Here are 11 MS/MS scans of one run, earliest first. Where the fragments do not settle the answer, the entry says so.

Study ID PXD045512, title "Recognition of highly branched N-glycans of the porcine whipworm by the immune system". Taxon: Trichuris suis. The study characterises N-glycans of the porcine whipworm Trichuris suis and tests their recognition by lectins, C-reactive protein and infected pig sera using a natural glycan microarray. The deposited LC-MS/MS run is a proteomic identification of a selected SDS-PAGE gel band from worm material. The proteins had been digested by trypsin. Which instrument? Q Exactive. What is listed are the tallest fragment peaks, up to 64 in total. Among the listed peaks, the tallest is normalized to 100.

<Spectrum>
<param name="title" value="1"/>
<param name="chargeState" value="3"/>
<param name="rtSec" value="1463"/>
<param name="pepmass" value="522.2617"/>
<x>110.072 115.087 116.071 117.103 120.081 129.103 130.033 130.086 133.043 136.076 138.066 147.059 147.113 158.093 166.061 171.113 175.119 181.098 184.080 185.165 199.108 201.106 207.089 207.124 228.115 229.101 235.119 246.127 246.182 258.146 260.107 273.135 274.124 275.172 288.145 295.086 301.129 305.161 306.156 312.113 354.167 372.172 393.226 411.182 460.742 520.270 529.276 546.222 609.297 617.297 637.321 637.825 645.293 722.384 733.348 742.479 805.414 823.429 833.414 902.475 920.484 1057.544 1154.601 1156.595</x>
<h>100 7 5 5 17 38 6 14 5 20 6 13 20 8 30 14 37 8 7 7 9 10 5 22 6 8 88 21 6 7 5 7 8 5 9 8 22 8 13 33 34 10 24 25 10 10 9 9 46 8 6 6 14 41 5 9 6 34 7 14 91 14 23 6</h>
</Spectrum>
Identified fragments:
- y1 +R, 175.119
- y3 +AF, 393.226
- y5 +SE, 609.297
- y6 +L, 722.384
- y7 +T, 823.429
- y8 +P, 920.484
- y8^2, 460.742
- y9 +H, 1057.544
- y9^2, 529.276
- y10 +P, 1154.601
- y12^2 +C[Propionamide]H, 733.348
- b2 +VC[Propionamide], 274.124
- b3 +H, 411.182
- b5 +PH, 645.293
- y1-NH3, 158.093
- y2-NH3, 305.161
- y7-H2O, 805.414
- y8-H2O, 902.475
- y9-H2O^2, 520.270
- y11-H2O^2, 637.321
- y11-NH3^2, 637.825
- a2, 246.127
- a5, 617.297
- internal PT-CO, 171.113
- internal PT-H2O, 181.098
- internal PT, 199.108
- internal HP-CO, 207.124
- internal HP, 235.119
- internal C[Propionamide]H, 312.113
- internal C[Propionamide]HPH, 546.222
- Imm-H, 110.072
- Imm-F, 120.081
Leading candidate: VC[Propionamide]HPHPTLSEAFR, 0.85

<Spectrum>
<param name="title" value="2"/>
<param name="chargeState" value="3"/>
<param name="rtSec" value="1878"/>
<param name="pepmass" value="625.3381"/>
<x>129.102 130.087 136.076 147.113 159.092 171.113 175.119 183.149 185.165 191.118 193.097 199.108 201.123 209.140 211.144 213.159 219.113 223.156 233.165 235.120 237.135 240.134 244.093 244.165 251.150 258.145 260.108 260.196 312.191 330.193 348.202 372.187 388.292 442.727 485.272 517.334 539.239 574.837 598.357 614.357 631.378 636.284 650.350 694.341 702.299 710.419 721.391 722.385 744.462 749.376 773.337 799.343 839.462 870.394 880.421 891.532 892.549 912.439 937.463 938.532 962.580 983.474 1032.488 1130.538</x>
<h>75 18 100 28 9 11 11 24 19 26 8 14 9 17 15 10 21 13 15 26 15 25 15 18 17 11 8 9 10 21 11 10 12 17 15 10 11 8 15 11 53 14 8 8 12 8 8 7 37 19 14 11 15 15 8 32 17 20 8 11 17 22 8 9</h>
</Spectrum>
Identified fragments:
- y1 +K, 147.113
- y2 +L, 260.196
- y3 +K, 388.292
- y4 +E, 517.334
- y5 +N, 631.378
- y6 +I, 744.462
- y7 +F, 891.532
- b2 +LP, 211.144
- b3 +H, 348.202
- b7, 749.376
- b8 +Y, 912.439
- b9 +A, 983.474
- b10 +F, 1130.538
- y1-H2O, 129.102
- y1-NH3, 130.087
- y5-NH3, 614.357
- b3-H2O, 330.193
- a2, 183.149
- internal LG, 171.113
- internal AF-CO, 191.118
- internal AF, 219.113
- internal HL-CO, 223.156
- internal PH, 235.120
- internal EK-H2O, 240.134
- internal NE, 244.093
- internal HL, 251.150
- internal EK, 258.145
- internal NEK, 372.187
- internal INEK, 485.272
- Imm-Y, 136.076
Leading candidate: LPHLGC[Propionamide]GYAFINEKLK, 0.70

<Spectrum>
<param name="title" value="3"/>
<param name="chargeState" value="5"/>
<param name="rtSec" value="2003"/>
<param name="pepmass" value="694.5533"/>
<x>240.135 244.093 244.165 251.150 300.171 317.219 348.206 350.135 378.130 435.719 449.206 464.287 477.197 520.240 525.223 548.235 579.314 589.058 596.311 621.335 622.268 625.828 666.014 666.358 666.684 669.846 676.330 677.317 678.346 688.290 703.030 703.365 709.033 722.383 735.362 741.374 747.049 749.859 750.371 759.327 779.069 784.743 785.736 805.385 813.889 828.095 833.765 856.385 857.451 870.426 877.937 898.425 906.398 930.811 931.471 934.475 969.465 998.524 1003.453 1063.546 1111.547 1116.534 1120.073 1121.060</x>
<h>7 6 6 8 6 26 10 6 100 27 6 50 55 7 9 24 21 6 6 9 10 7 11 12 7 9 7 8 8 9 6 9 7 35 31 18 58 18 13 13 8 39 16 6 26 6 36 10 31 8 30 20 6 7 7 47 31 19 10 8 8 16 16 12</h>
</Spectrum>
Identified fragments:
- y5, 621.335
- y6 +T, 722.383
- y10^2, 596.311
- y11^2 +F, 669.846
- y12^2 +C[Carbamidomethyl], 749.859
- y13^2 +Q, 813.889
- y14^2 +K, 877.937
- y16^2 +KL, 998.524
- y16^3, 666.014
- y17^3 +E, 709.033
- y18^2 +N, 1120.073
- y18^3, 747.049
- y19^3 +I, 784.743
- y20^3 +F, 833.765
- y23^3 +GYA, 930.811
- b3 +LPH, 348.206
- b6 +LGC[Carbamidomethyl], 678.346
- b7 +G, 735.362
- b8 +Y, 898.425
- b9 +A, 969.465
- b10 +F, 1116.534
- b15^2, 857.451
- y18-NH3^2, 1111.547
- a8, 870.426
- internal NE, 244.093
- internal HL, 251.150
- internal TPSY, 449.206
Leading candidate: LPHLGC[Carbamidomethyl]GYAFINEKLKQC[Carbamidomethyl]FTRPDTPSYVR isolated at M+1, 0.98

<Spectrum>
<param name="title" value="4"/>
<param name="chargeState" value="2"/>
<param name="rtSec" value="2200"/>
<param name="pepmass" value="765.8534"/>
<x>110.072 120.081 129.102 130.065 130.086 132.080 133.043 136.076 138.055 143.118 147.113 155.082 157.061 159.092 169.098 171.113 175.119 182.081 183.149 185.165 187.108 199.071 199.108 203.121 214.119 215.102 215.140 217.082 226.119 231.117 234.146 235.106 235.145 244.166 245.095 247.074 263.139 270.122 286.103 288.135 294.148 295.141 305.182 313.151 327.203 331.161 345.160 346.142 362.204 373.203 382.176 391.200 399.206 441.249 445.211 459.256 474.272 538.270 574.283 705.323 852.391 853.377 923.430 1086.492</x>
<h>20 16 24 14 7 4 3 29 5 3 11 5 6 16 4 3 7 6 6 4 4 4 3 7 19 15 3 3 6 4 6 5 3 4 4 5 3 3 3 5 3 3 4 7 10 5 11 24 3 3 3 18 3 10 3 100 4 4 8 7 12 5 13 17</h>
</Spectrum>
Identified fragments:
- y1 +K, 147.113
- y2 +S, 234.146
- y3 +A, 305.182
- y4 +G, 362.204
- y5 +P, 459.256
- y6 +D, 574.283
- y7 +M, 705.323
- y8 +F, 852.391
- y9 +A, 923.430
- y10 +Y, 1086.492
- b2 +VN[Deamidated], 215.102
- b3 +M, 346.142
- b4 +V, 445.211
- y1-H2O, 129.102
- y1-NH3, 130.086
- y5-H2O, 441.249
- a2, 187.108
- internal PG, 155.082
- internal MV-CO, 203.121
- internal PGA, 226.119
- internal MV, 231.117
- internal YA, 235.106
- internal VY-CO, 235.145
- internal N[Deamidated]M, 247.074
- internal VY, 263.139
- internal PGAS, 313.151
- internal YAF, 382.176
- Imm-F, 120.081
- Imm-Y, 136.076
Leading candidate: VN[Deamidated]MVYAFMDPGASK, 0.95

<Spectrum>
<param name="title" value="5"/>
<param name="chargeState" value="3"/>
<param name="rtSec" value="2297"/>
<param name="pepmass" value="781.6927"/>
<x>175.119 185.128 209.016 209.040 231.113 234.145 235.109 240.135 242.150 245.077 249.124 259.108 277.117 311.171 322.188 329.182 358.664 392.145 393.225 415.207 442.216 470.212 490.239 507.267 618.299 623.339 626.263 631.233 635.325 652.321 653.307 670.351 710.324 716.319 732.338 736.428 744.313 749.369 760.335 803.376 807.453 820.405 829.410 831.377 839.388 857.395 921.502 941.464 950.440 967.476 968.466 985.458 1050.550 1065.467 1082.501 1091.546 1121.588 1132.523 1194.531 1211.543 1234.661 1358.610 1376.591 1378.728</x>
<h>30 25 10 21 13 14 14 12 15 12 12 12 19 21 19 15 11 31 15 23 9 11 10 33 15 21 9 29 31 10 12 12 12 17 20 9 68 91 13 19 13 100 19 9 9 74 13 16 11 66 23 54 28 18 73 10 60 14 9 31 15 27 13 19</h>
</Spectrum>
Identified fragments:
- y1 +R, 175.119
- y2 +F, 322.188
- y3 +A, 393.225
- y4 +N, 507.267
- y5 +Q, 635.325
- y6 +N, 749.369
- y7 +A, 820.405
- y8 +F, 967.476
- y9 +D, 1082.501
- y10 +E, 1211.543
- y11 +F, 1358.610
- b5, 631.233
- b6 +L, 744.313
- b7 +I, 857.395
- b8 +Q, 985.458
- b9 +F, 1132.523
- b11 +ED, 1376.591
- y4-NH3, 490.239
- y5-NH3, 618.299
- y6-NH3, 732.338
- y7-NH3, 803.376
- y8-NH3, 950.440
- y9-NH3, 1065.467
- b7-H2O, 839.388
- a6, 716.319
- internal IQ, 242.150
- internal ED, 245.077
- internal FE-CO, 249.124
- internal FE-H2O, 259.108
- internal FE, 277.117
- internal FED, 392.145
Leading candidate: FGQ[Deamidated]HC[Carbamidomethyl]LIQFEDFANQNAFR, 0.90

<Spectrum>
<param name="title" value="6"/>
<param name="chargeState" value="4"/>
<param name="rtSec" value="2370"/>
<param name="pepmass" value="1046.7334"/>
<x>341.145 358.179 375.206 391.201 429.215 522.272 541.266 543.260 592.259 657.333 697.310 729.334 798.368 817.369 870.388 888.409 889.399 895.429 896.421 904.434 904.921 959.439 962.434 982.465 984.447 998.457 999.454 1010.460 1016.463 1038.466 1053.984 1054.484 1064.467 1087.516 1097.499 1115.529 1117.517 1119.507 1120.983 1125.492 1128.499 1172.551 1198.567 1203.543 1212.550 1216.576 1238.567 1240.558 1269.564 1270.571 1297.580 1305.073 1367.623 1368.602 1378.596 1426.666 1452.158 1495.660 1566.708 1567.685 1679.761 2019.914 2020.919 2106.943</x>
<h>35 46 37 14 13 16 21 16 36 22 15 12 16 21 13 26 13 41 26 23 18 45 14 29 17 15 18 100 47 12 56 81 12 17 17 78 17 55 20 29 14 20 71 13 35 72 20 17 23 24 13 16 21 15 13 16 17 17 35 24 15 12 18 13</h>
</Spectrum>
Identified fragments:
- y5, 592.259
- y7 +RF, 895.429
- y8 +D, 1010.460
- y9 +D, 1125.492
- y10 +L, 1238.567
- y11 +E, 1367.623
- y12 +Q, 1495.660
- y13 +A, 1566.708
- y14 +L, 1679.761
- y15^2 +Q, 904.434
- y17 +PD, 2019.914
- y18 +S, 2106.943
- y18^2, 1053.984
- y19^2 +M, 1119.507
- y20^2 +W, 1212.550
- y21^2 +N, 1269.564
- y22^2 +A, 1305.073
- y22^3, 870.388
- y23^2 +M[Oxidation], 1378.596
- b6, 657.333
- b7 +C[Carbamidomethyl], 817.369
- b8 +A, 888.409
- b9 +A, 959.439
- b10 +G, 1016.463
- b11 +V, 1115.529
- b12 +T, 1216.576
- b19^2, 1038.466
- y20-H2O^2, 1203.543
- b10-H2O, 998.457
- b11-H2O, 1097.499
- b12-H2O, 1198.567
- internal PDQ, 341.145
- internal PIM[Oxidation], 358.179
- internal PIM[Oxidation]A, 429.215
- internal PIM[Oxidation]AN, 543.260
- b10-H2O 13C, 999.454
- y18^2 13C, 1054.484
- y17 13C, 2020.919
Leading candidate: FATVTHC[Carbamidomethyl]AAGVTPIM[Oxidation]ANWMSPDQLAQELDDRFPGC[Carbamidomethyl]MK isolated at M+2, 0.98

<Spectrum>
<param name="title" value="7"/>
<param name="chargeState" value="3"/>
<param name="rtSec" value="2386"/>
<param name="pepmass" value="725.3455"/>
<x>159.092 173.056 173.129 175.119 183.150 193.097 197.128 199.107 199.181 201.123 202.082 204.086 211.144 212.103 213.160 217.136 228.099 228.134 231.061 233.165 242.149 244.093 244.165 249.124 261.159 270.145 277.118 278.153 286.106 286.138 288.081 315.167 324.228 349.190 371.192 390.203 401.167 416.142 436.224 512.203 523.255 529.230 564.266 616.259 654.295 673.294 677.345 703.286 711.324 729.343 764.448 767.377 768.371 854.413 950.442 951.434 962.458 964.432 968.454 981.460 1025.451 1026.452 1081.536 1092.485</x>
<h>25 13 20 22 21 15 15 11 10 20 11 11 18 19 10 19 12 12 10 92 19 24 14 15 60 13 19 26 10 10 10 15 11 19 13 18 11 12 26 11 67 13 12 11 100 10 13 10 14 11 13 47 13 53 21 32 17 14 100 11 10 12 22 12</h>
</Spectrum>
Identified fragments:
- y2 +MK, 278.153
- y3 +A, 349.190
- y4 +S, 436.224
- y5 +S, 523.255
- y6 +M, 654.295
- y7 +L, 767.377
- y8 +S, 854.413
- y9 +N, 968.454
- y10 +I, 1081.536
- b2 +LF, 261.159
- b3 +E, 390.203
- b5 +SS, 564.266
- b6 +L, 677.345
- b9 +GDD, 964.432
- b10 +Q, 1092.485
- y9-H2O, 950.442
- y9-NH3, 951.434
- y13-H2O^2, 711.324
- a2, 233.165
- internal GD, 173.056
- internal SL-CO, 173.129
- internal SL, 201.123
- internal NS, 202.082
- internal IN, 228.134
- internal DD, 231.061
- internal QI, 242.149
- internal DQ, 244.093
- internal FE-CO, 249.124
- internal FE, 277.118
- internal LGD, 286.138
- internal GDD, 288.081
- internal INS, 315.167
- internal LGDD, 401.167
- internal GDDQ, 416.142
Leading candidate: LFESSLGDDQINSLMSSAMK isolated at M+1, 0.99

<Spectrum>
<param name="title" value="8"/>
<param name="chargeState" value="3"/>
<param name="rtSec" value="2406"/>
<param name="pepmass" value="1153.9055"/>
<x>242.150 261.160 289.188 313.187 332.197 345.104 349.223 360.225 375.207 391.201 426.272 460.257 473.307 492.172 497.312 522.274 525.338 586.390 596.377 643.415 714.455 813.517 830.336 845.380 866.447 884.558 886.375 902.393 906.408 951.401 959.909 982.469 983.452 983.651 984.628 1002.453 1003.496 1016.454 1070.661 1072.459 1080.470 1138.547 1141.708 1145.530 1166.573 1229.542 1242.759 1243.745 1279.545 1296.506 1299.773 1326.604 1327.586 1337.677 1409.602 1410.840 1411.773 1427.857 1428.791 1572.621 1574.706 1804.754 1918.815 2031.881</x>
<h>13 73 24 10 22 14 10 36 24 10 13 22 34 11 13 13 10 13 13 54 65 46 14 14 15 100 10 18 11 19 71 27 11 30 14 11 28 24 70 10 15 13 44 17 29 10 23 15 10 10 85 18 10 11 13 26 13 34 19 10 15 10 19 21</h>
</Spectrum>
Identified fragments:
- y3 +AAK, 289.188
- y4 +A, 360.225
- y5 +L, 473.307
- y6 +L, 586.390
- y7 +G, 643.415
- y8 +A, 714.455
- y9 +V, 813.517
- y10 +A, 884.558
- y12 +SV, 1070.661
- y13 +A, 1141.708
- y14 +T, 1242.759
- y15 +G, 1299.773
- b2 +FL, 261.160
- b3 +A, 332.197
- b4 +Q, 460.257
- b7 +YKD, 866.447
- b8 +H, 1003.496
- b9 +Y, 1166.573
- b10 +C[Carbamidomethyl], 1326.604
- b12 +TF, 1574.706
- b14^2 +ND, 902.393
- b15 +D, 1918.815
- b15^2, 959.909
- b16 +I, 2031.881
- b16^2, 1016.454
- b17^2 +Q, 1080.470
- y23-NH3^2, 1138.547
- b15-NH3^2, 951.401
- b21-H2O^2, 1229.542
- b22-NH3^2, 1279.545
- internal IQ, 242.150
- internal LAQ, 313.187
- internal NDD, 345.104
- internal FNDD, 492.172
Leading candidate: FLAQYKDHYC[Carbamidomethyl]TFNDDIQGTASVAVAGLLAAAK isolated at M+1, 0.95

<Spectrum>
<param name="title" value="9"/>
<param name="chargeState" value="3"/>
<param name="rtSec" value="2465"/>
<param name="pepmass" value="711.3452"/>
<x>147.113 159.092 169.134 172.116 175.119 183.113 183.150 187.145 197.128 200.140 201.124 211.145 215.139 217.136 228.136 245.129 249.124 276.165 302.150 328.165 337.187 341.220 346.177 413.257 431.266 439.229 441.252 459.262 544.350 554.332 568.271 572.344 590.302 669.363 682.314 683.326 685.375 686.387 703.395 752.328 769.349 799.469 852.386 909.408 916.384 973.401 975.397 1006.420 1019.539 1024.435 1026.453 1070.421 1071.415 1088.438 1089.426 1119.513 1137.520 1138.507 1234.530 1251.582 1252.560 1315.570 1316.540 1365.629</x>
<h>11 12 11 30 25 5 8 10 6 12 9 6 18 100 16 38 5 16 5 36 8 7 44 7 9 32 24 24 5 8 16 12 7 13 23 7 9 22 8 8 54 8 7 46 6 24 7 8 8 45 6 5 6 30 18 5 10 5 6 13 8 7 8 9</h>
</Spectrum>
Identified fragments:
- y1 +R, 175.119
- y2 +T, 276.165
- y3 +Y, 439.229
- y4 +E, 568.271
- y5 +N, 682.314
- y6 +S, 769.349
- y7 +M[Oxidation], 916.384
- y8 +G, 973.401
- y9 +D, 1088.438
- y11 +NI, 1315.570
- b2 +ML, 245.129
- b5 +PFT, 590.302
- b6 +I, 703.395
- y6-NH3, 752.328
- y7-CH4SO, 852.386
- y8-CH4SO, 909.408
- y9-CH4SO, 1024.435
- y9-H2O, 1070.421
- y9-NH3, 1071.415
- y10-CH4SO, 1137.520
- b6-H2O, 685.375
- a2, 217.136
- internal LP-CO, 183.150
- internal TI-CO, 187.145
- internal TI-H2O, 197.128
- internal LN-CO, 200.140
- internal LP, 211.145
- internal TI, 215.139
- internal LN, 228.136
- internal FT, 249.124
- internal PFT-H2O, 328.165
- internal ILN, 341.220
- internal PFT, 346.177
- internal LPFT, 459.262
- internal PFTIL, 572.344
- internal PFTILN, 686.387
Leading candidate: MLPFTILNIDGM[Oxidation]SNEYTR isolated at M+1, 0.90 or MLPFTILN[Deamidated]IDGM[Oxidation]SNEYTR, 0.05

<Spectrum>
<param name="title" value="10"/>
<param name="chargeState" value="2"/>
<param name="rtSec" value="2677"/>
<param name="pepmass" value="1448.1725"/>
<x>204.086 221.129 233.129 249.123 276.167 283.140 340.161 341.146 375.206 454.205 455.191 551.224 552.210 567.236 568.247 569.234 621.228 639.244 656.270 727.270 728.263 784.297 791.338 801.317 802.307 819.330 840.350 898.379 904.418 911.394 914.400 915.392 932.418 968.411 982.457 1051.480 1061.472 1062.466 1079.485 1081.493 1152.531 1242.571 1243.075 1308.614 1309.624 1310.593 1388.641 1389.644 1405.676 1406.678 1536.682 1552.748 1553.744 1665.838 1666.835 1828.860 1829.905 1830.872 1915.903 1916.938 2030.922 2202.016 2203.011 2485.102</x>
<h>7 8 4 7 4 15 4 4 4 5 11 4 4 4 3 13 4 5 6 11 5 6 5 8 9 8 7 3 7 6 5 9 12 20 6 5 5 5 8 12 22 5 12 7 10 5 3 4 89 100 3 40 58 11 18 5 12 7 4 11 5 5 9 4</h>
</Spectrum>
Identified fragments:
- y2 +TR, 276.167
- y4 +C[Carbamidomethyl]M, 567.236
- y5 +C[Carbamidomethyl], 727.270
- y6 +I, 840.350
- y7 +A, 911.394
- y8 +G, 968.411
- y9 +L, 1081.493
- y10 +A, 1152.531
- y12 +GV, 1308.614
- y13 +P, 1405.676
- y14 +F, 1552.748
- y15 +I, 1665.838
- y16 +Y, 1828.860
- y17 +S, 1915.903
- y18 +N[Deamidated], 2030.922
- y20 +GN, 2202.016
- y23^2 +PGQ, 1242.571
- b2 +TF, 249.123
- y13-NH3, 1388.641
- a2, 221.129
- internal PGQ, 283.140
- internal PGQG, 340.161
- internal PGQGN, 454.205
- internal PGQGNN[Deamidated], 569.234
- y23^2 13C, 1243.075
- y12 13C, 1309.624
- y13-NH3 13C, 1389.644
- y13 13C, 1406.678
- y14 13C, 1553.744
- y15 13C, 1666.835
- y20 13C, 2203.011
Leading candidate: TFYPGQGNN[Deamidated]SYIFPGVALGAIC[Carbamidomethyl]C[Carbamidomethyl]MTR, 0.65 or TFYPGQGN[Deamidated]NSYIFPGVALGAIC[Carbamidomethyl]C[Carbamidomethyl]MTR, 0.25

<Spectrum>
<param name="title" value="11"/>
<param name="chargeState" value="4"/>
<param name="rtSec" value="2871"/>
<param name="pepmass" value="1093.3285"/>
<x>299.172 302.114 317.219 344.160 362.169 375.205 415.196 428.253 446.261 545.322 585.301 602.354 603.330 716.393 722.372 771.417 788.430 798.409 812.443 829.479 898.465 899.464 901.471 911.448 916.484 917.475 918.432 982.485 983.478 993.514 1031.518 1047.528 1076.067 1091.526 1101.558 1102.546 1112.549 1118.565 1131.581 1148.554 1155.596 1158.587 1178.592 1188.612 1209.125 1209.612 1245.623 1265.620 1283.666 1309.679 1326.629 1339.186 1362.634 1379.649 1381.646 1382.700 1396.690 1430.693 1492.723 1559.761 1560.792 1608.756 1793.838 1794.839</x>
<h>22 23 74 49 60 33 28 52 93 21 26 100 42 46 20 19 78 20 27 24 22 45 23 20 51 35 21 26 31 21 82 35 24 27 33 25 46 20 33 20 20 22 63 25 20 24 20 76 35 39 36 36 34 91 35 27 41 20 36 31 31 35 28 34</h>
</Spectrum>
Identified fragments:
- y3 +LGK, 317.219
- y4 +E, 446.261
- y5 +V, 545.322
- y6 +G, 602.354
- y7 +W, 788.430
- y8 +Q, 916.484
- y9 +D, 1031.518
- y10 +F, 1178.592
- y11 +S, 1265.620
- y12 +N, 1379.649
- y13 +I, 1492.723
- y15 +WD, 1793.838
- y4-H2O, 428.253
- y7-NH3, 771.417
- y8-H2O, 898.465
- y8-NH3, 899.464
- y12-NH3, 1362.634
- internal QGI, 299.172
- internal WD, 302.114
- internal TPY-H2O, 344.160
- internal TPY, 362.169
- internal FVQ, 375.205
- internal IWD, 415.196
- y15 13C, 1794.839
Leading candidate: VTPYTLGALIAM[Oxidation]YEHKIFVQGIIWDINSFDQWGVELGK isolated at M+2, 0.80